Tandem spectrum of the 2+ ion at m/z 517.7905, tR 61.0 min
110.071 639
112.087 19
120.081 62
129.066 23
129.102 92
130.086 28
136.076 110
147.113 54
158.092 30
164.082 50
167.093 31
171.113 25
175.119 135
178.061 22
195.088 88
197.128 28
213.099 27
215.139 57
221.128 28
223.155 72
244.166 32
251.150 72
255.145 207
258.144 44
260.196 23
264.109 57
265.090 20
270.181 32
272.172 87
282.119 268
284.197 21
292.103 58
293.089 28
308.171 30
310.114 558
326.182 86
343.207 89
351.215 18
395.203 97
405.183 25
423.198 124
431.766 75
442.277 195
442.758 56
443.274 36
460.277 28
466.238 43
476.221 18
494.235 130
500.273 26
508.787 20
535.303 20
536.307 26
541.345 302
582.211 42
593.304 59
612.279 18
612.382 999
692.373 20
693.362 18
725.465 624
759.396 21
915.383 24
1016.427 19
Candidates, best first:
1. RVSVVDFGR, probability 30%
2. RVSVDVFGR, probability 25%
3. TMRRFAPR, probability 10%
Precursor neutral mass: 1033.566 Da
Peaks accounted for for the leading candidate:
ion	m/z
y1	175.119
y4	494.235
y5	593.304
y6	692.373
b3	343.207
b4	442.277
b5	541.345
y1-NH3	158.092
y4-H2O	476.221
b3-NH3	326.182
parent-H2O++	508.787
imm(R-NH3)	112.087
imm(F)	120.081

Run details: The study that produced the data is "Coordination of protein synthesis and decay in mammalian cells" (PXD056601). The specimen is from Mus musculus. Digestion: trypsin. Instrument: Orbitrap Exploris 480; fragmentation: HCD.